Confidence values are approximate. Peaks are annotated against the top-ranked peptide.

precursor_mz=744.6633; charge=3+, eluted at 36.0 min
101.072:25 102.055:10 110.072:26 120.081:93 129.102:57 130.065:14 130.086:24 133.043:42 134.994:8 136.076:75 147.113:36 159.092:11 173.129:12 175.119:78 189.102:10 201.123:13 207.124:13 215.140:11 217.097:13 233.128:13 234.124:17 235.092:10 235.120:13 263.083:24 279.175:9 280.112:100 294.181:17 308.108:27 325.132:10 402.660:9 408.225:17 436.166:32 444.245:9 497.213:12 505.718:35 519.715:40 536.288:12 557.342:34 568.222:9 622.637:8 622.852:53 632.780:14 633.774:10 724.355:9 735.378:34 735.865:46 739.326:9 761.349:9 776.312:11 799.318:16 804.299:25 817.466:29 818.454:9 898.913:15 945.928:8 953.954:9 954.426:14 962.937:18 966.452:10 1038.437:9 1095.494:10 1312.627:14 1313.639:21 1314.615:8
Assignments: no assignments
What it could be: no reliable match

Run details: The sample was sourced from Salmo salar. Sample details: material: blood serum. Peptides were produced with trypsin as the protease. The measurements used Q Exactive as the mass spectrometer and HCD for fragmentation.